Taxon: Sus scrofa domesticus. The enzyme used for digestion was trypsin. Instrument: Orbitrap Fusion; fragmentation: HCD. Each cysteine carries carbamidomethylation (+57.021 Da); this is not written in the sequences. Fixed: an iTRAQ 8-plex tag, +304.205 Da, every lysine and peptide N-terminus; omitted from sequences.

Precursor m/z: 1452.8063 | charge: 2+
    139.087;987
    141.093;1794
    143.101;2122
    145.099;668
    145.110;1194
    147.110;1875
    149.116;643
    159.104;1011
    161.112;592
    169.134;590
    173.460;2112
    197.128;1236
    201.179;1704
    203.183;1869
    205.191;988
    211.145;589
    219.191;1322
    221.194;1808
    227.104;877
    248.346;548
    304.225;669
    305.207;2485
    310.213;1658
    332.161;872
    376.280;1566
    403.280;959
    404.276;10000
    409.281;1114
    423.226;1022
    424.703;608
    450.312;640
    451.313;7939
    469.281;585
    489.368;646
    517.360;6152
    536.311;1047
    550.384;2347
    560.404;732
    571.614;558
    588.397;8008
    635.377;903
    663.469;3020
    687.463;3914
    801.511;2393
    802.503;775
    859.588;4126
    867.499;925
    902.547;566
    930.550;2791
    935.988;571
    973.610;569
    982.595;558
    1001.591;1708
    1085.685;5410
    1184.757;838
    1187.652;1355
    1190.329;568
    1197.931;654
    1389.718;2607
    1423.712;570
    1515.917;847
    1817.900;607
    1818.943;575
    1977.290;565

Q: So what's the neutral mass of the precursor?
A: Take the m/z, subtract 1.00728, multiply what remains by 2, and you get 2903.598 Da.

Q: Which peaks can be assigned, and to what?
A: 451.313 is y1 | 550.384 is y2 | 663.469 is y3 | 859.588 is y5 | 1085.685 is y7 | 1184.757 is y8 | 1515.917 is y11 | 404.276 is b1 | 517.360 is b2 | 588.397 is b3 | 687.463 is b4 | 801.511 is b5 | 930.550 is b6 | 1001.591 is b7 | 1187.652 is b9 | 1389.718 is b11 | 376.280 is a1 | 489.368 is a2 | 560.404 is a3 | 169.134 is internal VP-CO | 197.128 is internal VP | 227.104 is internal PE | 310.213 is internal PVL | 332.161 is internal PAY | 409.281 is internal PVLV | 635.377 is internal PEPVLV

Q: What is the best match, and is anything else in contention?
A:
- VLAVNEAGESDPAYVPEPVLVK 99%